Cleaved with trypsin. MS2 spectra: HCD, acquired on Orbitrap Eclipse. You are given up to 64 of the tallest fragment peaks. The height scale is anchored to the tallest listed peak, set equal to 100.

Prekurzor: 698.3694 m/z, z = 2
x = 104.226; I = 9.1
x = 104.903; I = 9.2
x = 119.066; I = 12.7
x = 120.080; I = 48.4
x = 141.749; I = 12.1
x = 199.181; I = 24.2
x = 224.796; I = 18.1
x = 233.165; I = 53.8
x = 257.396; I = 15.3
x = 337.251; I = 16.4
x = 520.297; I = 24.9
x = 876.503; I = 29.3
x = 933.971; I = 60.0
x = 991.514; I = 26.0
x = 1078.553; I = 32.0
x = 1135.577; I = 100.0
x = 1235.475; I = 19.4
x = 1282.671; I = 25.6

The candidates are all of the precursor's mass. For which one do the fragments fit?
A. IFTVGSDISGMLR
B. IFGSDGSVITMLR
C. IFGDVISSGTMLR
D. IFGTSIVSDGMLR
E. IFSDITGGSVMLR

Candidate B, IFGSDGSVITMLR. Ion types: b and y; matched: 2 for A, 6 for B, 4 for C, 3 for D and 2 for E.

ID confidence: 99%
Labelled peaks: {"F immonium": 120.080, "a2+": 233.165, "y4+": 520.297, "y8+": 876.503, "y9+": 991.514, "y10+": 1078.553, "y11+": 1135.577, "y12+": 1282.671}